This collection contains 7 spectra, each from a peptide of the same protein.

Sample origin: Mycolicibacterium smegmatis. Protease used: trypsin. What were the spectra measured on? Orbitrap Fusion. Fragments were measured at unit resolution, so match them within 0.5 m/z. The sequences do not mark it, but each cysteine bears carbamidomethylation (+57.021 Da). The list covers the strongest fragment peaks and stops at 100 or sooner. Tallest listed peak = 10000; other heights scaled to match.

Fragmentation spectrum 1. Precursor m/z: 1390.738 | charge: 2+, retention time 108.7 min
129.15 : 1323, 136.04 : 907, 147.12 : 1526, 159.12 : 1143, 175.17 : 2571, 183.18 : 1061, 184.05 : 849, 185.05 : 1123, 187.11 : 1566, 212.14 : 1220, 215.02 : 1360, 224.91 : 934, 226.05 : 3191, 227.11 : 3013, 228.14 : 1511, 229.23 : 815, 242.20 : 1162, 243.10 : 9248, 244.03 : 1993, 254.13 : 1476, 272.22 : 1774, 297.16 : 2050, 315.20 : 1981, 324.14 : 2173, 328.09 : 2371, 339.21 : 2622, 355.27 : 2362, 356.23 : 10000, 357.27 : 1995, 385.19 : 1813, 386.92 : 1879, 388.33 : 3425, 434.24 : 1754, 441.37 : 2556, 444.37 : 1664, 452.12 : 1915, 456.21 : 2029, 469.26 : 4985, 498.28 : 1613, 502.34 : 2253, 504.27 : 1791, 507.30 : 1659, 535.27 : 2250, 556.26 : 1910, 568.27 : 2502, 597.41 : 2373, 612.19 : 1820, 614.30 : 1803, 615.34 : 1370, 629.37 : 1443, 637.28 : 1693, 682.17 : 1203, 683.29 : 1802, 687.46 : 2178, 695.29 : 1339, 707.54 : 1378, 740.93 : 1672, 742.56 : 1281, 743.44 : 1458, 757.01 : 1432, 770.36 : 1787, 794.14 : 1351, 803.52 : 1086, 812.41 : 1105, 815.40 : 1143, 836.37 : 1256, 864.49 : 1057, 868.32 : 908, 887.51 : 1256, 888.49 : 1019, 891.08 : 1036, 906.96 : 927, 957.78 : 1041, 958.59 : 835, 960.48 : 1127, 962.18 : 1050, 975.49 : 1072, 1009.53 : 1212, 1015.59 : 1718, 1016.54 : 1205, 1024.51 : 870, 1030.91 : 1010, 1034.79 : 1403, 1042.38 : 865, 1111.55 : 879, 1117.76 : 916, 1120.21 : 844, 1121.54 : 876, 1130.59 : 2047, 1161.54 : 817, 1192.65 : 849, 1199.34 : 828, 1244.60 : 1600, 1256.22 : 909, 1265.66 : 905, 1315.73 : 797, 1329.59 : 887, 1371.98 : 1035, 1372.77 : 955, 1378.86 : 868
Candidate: NQLLVDLGSELNLGAIDGAAEADLGALK
Chance of being right: 99%
Next best: none in contention
Assignments:
129.15,y1-H2O
147.12,y1
226.05,b2-NH3
242.20,y2-H2O
243.10,b2
339.21,b3-NH3
356.23,b3
357.27,b3 iso1
388.33,y4
441.37,a4
469.26,b4
568.27,b5
683.29,b6
687.46,y7
836.37,b8-NH3
887.51,y9
958.59,y10
1015.59,y11
1016.54,y11 iso1
1130.59,y12

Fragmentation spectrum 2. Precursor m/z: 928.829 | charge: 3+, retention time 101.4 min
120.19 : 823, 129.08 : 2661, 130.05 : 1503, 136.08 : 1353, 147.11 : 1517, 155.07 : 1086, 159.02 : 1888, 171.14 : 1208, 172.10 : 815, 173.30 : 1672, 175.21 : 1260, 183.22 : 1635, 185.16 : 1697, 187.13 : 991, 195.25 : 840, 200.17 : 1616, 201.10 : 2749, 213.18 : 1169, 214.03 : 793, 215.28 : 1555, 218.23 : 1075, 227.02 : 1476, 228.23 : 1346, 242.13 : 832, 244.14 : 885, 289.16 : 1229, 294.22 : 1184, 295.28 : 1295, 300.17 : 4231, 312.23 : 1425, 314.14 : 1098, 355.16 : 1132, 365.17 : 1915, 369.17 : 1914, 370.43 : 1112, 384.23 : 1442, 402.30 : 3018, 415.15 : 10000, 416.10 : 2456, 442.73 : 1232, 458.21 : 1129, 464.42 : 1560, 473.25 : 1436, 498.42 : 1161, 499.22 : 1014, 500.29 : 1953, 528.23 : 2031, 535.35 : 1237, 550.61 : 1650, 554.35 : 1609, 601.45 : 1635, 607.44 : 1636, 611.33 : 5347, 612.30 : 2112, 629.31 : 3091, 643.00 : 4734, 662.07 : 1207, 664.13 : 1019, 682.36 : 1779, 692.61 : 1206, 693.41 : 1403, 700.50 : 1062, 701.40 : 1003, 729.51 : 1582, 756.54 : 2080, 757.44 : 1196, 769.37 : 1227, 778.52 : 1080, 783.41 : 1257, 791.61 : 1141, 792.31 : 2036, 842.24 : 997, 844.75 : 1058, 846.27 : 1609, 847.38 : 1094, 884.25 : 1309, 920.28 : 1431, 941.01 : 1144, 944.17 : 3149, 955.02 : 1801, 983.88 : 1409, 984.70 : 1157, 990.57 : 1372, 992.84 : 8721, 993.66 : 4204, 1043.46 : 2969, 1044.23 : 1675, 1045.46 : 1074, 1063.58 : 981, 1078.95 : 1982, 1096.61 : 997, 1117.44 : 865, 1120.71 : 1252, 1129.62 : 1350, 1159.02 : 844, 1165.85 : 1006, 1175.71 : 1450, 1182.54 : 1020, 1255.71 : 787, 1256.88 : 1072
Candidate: (-17.03)-QGMDLTATPPVAVAGHSQGVLAVQALAAK
Chance of being right: 99%
Next best: none in contention
Assignments:
147.11,y1
200.17,y2-H2O
218.23,y2
289.16,y3
300.17,b3
402.30,y4
415.15,b4
416.10,b4 iso1
473.25,y5
500.29,a5
528.23,b5
601.45,y6
611.33,b6-H2O
629.31,b6
682.36,b7-H2O or y7-H2O
700.50,y7
846.27,y18(2+)
944.17,y20(2+)
992.84,y21(2+)
1129.62,y24(2+)
1255.71,y13

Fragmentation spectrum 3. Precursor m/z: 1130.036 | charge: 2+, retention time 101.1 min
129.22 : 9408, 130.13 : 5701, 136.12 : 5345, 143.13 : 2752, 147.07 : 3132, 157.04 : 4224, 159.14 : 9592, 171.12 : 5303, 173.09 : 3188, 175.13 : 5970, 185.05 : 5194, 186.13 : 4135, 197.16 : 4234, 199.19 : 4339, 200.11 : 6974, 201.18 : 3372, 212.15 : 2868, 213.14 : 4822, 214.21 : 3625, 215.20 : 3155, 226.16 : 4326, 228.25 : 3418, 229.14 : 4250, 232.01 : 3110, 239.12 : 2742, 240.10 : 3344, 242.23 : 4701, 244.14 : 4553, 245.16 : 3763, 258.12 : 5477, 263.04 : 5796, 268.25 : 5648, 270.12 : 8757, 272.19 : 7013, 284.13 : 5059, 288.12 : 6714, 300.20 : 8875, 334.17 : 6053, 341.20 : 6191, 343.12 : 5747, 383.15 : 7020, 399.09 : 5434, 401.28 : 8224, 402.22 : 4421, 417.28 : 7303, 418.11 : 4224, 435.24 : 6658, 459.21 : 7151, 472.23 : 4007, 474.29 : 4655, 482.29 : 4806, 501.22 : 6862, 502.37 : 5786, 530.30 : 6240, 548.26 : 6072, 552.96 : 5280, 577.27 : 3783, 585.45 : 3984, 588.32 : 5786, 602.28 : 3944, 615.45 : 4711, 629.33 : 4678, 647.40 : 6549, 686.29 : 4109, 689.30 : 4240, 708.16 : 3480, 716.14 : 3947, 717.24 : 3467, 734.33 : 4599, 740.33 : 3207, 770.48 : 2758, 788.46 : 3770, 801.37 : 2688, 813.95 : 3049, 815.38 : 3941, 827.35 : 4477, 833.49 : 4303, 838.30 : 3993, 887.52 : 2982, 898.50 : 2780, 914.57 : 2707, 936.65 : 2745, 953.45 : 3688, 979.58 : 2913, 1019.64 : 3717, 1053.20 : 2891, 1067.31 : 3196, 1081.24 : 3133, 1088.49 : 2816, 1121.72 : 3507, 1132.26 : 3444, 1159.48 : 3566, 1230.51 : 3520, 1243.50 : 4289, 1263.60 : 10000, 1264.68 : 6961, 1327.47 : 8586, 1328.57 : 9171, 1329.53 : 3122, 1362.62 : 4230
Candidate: FDATLWVVPANM(+15.99)ASYSDIDK
Chance of being right: 99%
Next best: none in contention
Assignments:
136.12,immonium Y
147.07,y1
159.14,immonium W
263.04,b2
334.17,b3
435.24,b4
530.30,b5-H2O
548.26,b5
577.27,y5
734.33,b6
740.33,y6
815.38,b7-H2O
827.35,y7
833.49,b7
898.50,y8
914.57,b8-H2O
1159.48,y10
1230.51,y11
1327.47,y12

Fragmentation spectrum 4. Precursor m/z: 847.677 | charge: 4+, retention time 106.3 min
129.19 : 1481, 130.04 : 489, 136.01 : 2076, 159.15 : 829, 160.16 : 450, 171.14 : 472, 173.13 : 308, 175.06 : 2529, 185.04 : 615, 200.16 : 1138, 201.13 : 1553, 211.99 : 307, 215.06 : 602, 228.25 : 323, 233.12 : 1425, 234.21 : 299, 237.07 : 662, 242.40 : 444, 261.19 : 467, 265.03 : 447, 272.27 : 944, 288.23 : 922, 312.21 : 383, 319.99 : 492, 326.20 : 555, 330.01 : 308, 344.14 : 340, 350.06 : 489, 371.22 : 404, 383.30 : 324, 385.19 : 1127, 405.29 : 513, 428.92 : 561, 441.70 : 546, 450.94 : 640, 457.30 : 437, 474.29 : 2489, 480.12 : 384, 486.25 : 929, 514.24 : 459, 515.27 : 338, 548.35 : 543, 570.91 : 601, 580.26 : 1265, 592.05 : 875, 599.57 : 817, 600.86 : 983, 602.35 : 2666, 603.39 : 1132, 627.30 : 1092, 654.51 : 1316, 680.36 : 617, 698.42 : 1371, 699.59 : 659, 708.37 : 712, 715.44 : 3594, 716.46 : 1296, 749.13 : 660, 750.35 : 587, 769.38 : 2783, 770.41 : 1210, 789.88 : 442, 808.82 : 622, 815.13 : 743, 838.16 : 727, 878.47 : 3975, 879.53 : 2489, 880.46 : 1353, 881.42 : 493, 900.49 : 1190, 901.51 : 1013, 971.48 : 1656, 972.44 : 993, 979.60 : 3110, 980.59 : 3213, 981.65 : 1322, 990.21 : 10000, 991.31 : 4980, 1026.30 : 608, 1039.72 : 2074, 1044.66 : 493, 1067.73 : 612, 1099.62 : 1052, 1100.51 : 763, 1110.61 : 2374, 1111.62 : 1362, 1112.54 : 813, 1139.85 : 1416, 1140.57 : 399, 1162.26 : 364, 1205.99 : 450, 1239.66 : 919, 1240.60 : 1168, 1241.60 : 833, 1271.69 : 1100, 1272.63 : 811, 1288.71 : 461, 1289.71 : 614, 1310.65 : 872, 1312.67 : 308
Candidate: RDEIIAAMAQTAKPYFGDVAEMTYLQWLR
Chance of being right: 99%
Next best: none in contention
Assignments:
129.19,a1
136.01,immonium Y
159.15,immonium W
175.06,y1
201.13,b3(2+)
272.27,b2
288.23,y2
385.19,b7(2+)
457.30,y3-NH3
474.29,y3
486.25,b9(2+) or a4
514.24,b4
600.86,b11(2+)
602.35,y4
603.39,y4 iso1
627.30,b5
680.36,b6-H2O
698.42,b6
699.59,b6 iso1
715.44,y5
716.46,y5 iso1
749.13,b14(2+)
769.38,b7
770.41,b7 iso1
878.47,y6
879.53,y6 iso1
900.49,b8
971.48,b9
972.44,b9 iso1
979.60,y7
990.21,b18(2+)
1039.72,b19(2+) or y27(3+)
1099.62,b10
1100.51,b10 iso1
1110.61,y8
1111.62,y8 iso1
1139.85,b21(2+)
1239.66,y9
1271.69,b12
1272.63,b12 iso1
1310.65,y10

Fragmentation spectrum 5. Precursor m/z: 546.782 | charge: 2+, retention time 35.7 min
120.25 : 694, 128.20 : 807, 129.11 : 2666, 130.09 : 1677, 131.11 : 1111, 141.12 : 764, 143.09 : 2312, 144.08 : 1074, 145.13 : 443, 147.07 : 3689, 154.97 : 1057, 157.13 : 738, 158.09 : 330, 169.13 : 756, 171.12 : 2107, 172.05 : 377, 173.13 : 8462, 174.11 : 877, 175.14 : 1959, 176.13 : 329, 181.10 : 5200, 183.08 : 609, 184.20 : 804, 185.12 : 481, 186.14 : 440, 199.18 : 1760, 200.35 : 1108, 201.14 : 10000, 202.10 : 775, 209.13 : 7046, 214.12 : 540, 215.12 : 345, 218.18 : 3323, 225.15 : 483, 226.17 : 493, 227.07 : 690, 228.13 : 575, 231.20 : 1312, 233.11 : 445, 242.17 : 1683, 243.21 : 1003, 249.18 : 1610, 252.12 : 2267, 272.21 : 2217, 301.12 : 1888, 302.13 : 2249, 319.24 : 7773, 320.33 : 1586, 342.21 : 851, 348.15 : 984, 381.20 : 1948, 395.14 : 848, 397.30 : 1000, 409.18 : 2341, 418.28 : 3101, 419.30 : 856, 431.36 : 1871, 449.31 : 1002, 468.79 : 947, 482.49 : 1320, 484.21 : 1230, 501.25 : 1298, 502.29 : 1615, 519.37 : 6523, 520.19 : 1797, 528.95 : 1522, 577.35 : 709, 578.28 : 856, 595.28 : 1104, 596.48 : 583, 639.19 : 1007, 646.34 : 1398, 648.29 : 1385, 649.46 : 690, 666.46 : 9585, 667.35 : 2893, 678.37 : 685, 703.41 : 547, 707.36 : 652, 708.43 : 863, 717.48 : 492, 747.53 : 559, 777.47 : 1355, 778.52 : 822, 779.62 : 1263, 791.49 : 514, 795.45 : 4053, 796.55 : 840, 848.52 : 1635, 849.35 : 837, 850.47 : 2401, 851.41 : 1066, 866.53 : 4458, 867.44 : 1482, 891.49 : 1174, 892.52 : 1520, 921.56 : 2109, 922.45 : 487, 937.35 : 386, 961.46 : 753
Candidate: EPAEFTVTAK
Chance of being right: 99%
Next best: none in contention
Assignments:
120.25,immonium F
129.11,y1-H2O
147.07,y1
199.18,a2
201.14,y2-NH3
209.13,b2-H2O
218.18,y2
227.07,b2
319.24,y3
409.18,b4-H2O
418.28,y4
419.30,y4 iso1
482.49,y9(2+)
502.29,y5-NH3
519.37,y5
520.19,y5 iso1
666.46,y6
667.35,y6 iso1
777.47,y7-H2O
778.52,y7-H2O iso1
795.45,y7
796.55,y7 iso1
848.52,y8-H2O
849.35,y8-H2O iso1
866.53,y8
867.44,y8 iso1

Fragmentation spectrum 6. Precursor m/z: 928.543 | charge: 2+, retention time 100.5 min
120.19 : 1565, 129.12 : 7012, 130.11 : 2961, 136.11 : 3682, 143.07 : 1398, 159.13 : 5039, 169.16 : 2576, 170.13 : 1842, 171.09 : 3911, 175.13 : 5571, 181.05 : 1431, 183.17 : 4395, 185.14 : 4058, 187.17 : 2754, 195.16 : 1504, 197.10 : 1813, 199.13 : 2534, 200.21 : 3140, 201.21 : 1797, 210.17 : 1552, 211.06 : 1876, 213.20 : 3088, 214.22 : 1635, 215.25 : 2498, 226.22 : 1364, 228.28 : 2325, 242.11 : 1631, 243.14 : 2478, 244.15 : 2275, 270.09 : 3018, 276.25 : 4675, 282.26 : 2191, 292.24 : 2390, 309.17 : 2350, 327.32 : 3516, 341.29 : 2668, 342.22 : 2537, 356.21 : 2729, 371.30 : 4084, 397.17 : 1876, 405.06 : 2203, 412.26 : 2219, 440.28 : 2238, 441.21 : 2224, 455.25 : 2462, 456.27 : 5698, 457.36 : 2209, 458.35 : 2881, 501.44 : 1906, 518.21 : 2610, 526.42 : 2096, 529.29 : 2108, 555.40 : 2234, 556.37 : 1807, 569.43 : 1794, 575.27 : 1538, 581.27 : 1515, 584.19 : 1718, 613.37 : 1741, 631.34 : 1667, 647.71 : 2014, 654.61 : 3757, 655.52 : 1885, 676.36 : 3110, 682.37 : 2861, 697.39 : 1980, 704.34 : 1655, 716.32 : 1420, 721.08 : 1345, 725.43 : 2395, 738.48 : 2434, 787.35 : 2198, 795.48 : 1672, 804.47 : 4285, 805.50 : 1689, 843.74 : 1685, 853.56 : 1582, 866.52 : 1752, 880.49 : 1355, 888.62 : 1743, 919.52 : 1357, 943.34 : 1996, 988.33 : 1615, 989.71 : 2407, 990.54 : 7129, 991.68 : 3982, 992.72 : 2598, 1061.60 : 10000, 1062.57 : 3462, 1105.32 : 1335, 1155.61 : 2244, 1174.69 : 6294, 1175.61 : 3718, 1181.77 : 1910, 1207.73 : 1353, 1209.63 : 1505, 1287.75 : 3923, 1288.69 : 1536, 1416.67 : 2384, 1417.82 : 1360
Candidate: KVVIELLAWQFASPVR
Chance of being right: 99%
Next best: none in contention
Assignments:
120.19,immonium F
159.13,immonium W
175.13,y1
200.21,a2
210.17,b2-H2O
228.28,b2
309.17,b3-H2O
327.32,b3
371.30,y3
412.26,a4
440.28,b4 or y4-H2O
458.35,y4
529.29,y5
569.43,b5
676.36,y6
682.37,b6
795.48,b7
804.47,y7
805.50,y7 iso1
866.52,b8
919.52,precursor-H2O(2+)
990.54,y8
991.68,y8 iso1
1061.60,y9
1062.57,y9 iso1
1174.69,y10
1175.61,y10 iso1
1287.75,y11
1288.69,y11 iso1
1416.67,y12
1417.82,y12 iso1

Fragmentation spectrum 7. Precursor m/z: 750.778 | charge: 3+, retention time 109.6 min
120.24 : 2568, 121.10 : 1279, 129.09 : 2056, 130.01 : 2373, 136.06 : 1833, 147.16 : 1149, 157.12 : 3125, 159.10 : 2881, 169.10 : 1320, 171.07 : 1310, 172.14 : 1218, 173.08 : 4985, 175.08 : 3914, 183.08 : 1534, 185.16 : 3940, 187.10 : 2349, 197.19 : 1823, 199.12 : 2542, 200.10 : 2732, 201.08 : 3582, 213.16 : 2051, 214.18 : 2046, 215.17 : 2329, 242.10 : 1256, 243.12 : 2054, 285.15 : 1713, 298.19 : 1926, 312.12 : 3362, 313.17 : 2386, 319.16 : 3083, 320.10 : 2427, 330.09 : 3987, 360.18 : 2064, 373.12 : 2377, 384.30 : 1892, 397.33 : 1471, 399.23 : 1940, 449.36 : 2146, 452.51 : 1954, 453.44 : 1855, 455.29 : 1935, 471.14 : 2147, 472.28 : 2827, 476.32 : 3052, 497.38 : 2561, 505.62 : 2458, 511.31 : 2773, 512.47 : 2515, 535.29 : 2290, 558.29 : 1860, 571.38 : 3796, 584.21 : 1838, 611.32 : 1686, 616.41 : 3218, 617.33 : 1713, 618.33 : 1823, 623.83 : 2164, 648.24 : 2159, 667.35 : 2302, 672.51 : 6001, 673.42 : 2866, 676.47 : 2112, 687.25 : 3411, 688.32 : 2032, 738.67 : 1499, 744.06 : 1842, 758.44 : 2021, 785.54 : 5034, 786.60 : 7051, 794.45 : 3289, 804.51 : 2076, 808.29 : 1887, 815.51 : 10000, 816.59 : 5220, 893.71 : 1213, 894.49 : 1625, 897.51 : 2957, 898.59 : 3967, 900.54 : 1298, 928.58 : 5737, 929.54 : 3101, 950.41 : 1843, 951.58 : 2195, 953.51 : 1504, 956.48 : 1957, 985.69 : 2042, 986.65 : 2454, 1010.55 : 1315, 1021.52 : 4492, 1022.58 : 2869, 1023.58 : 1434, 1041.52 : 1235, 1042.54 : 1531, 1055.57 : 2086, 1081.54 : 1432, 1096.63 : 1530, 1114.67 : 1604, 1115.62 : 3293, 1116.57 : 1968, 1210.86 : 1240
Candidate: GAKDVELLALAQLIGAAGTLVAR
Chance of being right: 99%
Next best: none in contention
Assignments:
129.09,b2
157.12,y1-H2O
175.08,y1
449.36,b9(2+)
616.41,y6
617.33,y6 iso1
687.25,y7
758.44,y8
815.51,y9
816.59,y9 iso1
897.51,b9
928.58,y10
929.54,y10 iso1
953.51,b20(2+)
1010.55,b10

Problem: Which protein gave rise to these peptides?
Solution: Fatty acid synthase (MSMEI_4637, I7GCU8).